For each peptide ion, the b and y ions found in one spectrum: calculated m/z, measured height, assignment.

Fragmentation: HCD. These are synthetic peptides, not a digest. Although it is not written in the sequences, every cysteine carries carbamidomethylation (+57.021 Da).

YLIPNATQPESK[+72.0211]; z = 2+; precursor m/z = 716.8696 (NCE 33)
[277.155, 91] [b2]; [390.239, 2] [b3]; [522.254, 45] [y9^2]; [532.261, 67] [y4]
[578.796, 5] [y10^2]; [660.320, 7] [y5]; [672.372, 2] [b6]; [761.368, 14] [y6]
[832.405, 19] [y7]; [946.448, 20] [y8]; [1043.500, 100] [y9]; [1156.584, 10] [y10]

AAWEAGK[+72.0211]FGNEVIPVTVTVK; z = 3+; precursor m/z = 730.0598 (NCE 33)
[143.081, 4] [b2]; [147.113, 8] [y1]; [246.181, 3] [y2]; [329.161, 8] [b3]
[347.229, 14] [y3]; [372.237, 24] [y7^2]; [428.779, 2] [y8^2]; [446.297, 4] [y4]
[458.203, 9] [b4]; [529.241, 7] [b5]; [547.345, 16] [y5]; [586.262, 2] [b6]
[617.280, 2] [b11^2]; [646.413, 6] [y6]; [743.466, 100] [y7]; [786.378, 11] [b7]
[856.550, 30] [y8]; [933.446, 6] [b8]; [955.619, 9] [y9]; [990.468, 2] [b9]
[1084.661, 3] [y10]; [1104.511, 4] [b10]; [1233.553, 17] [b11]

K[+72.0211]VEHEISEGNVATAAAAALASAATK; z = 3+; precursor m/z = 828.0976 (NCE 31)
[147.113, 18] [y1]; [239.137, 4] [y5^2]; [248.160, 21] [y2]; [300.192, 8] [b2]
[319.198, 33] [y3]; [390.235, 44] [y4]; [402.235, 3] [y9^2]; [429.234, 18] [b3]
[473.272, 5] [y11^2]; [477.267, 55] [y5]; [512.751, 10] [b8^2]; [541.262, 24] [b9^2]
[548.304, 51] [y6]; [594.833, 1] [y14^2]; [598.283, 100] [b10^2]; [647.817, 71] [b11^2]
[661.388, 53] [y7]; [683.336, 33] [b12^2]; [695.336, 14] [b5]; [701.388, 1] [y16^2]
[732.425, 53] [y8]; [733.860, 9] [b13^2]; [769.378, 4] [b14^2]; [803.462, 56] [y9]
[804.897, 12] [b15^2]; [808.420, 66] [b6]; [840.415, 8] [b16^2]; [874.499, 70] [y10]
[875.934, 14] [b17^2]; [895.452, 15] [b7]; [945.536, 43] [y11]; [959.000, 2] [y21^2]
[967.995, 2] [b19^2]; [1016.573, 33] [y12]; [1024.495, 12] [b8]; [1047.029, 1] [b21^2]
[1081.516, 17] [b9]; [1117.621, 25] [y13]; [1168.590, 1] [b24^2]; [1188.658, 35] [y14]
[1195.559, 75] [b10]; [1294.627, 19] [b11]; [1365.664, 11] [b12]; [1466.712, 1] [b13]

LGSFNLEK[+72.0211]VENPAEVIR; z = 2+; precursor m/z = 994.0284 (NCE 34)
[171.113, 13] [b2]; [175.119, 64] [y1]; [258.145, 16] [b3]; [288.203, 19] [y2]
[387.271, 26] [y3]; [519.256, 14] [b5]; [632.340, 10] [b6]; [684.404, 64] [y6]
[798.447, 44] [y7]; [927.489, 85] [y8]; [1026.558, 88] [y9]; [1226.674, 96] [y10]
[1355.717, 100] [y11]; [1468.801, 38] [y12]; [1582.844, 25] [y13]

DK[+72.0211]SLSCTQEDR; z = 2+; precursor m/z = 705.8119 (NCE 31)
[175.119, 100] [y1]; [290.146, 7] [y2]; [316.150, 100] [b2]; [403.182, 56] [b3]
[419.188, 17] [y3]; [547.247, 12] [y4]; [603.298, 9] [b5]; [648.295, 13] [y5]

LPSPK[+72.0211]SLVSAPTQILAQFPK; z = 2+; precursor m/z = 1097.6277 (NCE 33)
[147.113, 50] [y1]; [211.144, 41] [b2]; [244.166, 91] [y2]; [298.176, 84] [b3]
[391.234, 24] [y3]; [590.330, 34] [y5]; [682.377, 25] [b6]; [1142.657, 63] [y10]
[1213.694, 27] [y11]; [1300.726, 100] [y12]; [1399.794, 80] [y13]

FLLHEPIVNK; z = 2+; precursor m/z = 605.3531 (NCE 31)
[147.113, 83] [y1]; [261.156, 100] [y2]; [261.160, 100] [b2]; [360.224, 25] [y3]
[418.735, 45] [y7^2]; [473.308, 9] [y4]; [475.277, 26] [y8^2]; [475.279, 26] [b8^2]
[511.303, 37] [b4]; [531.819, 4] [y9^2]; [570.361, 99] [y5]; [640.345, 38] [b5]
[699.404, 30] [y6]; [836.462, 47] [y7]; [850.482, 26] [b7]; [949.547, 30] [y8]
[949.551, 30] [b8]; [1063.594, 6] [b9]

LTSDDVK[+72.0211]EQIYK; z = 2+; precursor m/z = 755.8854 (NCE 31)
[147.113, 100] [y1]; [215.139, 57] [b2]; [302.171, 11] [b3]; [310.176, 34] [y2]
[417.198, 2] [b4]; [423.260, 16] [y3]; [440.742, 2] [y6^2]; [490.277, 5] [y7^2]
[532.225, 7] [b5]; [551.319, 18] [y4]; [601.301, 2] [b10^2]; [680.361, 39] [y5]
[831.409, 3] [b7]; [880.477, 66] [y6]; [960.452, 3] [b8]; [979.546, 14] [y7]
[1088.511, 5] [b9]; [1094.573, 15] [y8]; [1209.600, 27] [y9]; [1296.632, 52] [y10]
[1397.679, 4] [y11]

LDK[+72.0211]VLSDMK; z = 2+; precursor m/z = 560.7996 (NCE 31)
[147.113, 100] [y1]; [229.118, 69] [b2]; [278.153, 87] [y2]; [429.234, 86] [b3]
[446.744, 15] [y7^2]; [480.212, 68] [y4]; [528.303, 28] [b4]; [593.296, 80] [y5]
[641.387, 1] [b5]; [692.365, 53] [y6]; [892.481, 24] [y7]; [1007.508, 66] [y8]

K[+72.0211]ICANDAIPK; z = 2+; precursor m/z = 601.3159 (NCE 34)
[147.113, 25] [y1]; [244.166, 100] [y2]; [314.207, 19] [b2]; [357.250, 7] [y3]
[428.287, 7] [y4]; [543.314, 7] [y5]; [657.357, 7] [y6]; [728.394, 11] [y7]

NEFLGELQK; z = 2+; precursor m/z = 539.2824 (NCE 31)
[147.113, 16] [y1]; [244.093, 79] [b2]; [259.153, 1] [y4^2]; [275.171, 23] [y2]
[344.205, 2] [y6^2]; [388.255, 17] [y3]; [391.161, 42] [b3]; [417.740, 1] [y7^2]
[504.245, 3] [b4]; [517.298, 7] [y4]; [561.267, 1] [b5]; [574.320, 100] [y5]
[687.404, 87] [y6]; [803.393, 1] [b7]; [834.472, 72] [y7]; [931.452, 1] [b8]
[963.515, 1] [y8]

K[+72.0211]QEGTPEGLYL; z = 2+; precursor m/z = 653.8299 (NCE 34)
[132.102, 8] [y1]; [295.165, 100] [y2]; [329.182, 35] [b2]; [357.177, 6] [b6^2]
[421.698, 6] [b7^2]; [450.209, 8] [b8^2]; [458.225, 16] [b3]; [515.246, 6] [b4]
[616.294, 38] [b5]; [691.366, 7] [y6]; [713.346, 3] [b6]; [792.414, 7] [y7]
[842.389, 6] [b7]; [849.435, 3] [y8]; [899.411, 58] [b8]; [1012.495, 21] [b9]
[1106.536, 40] [y10]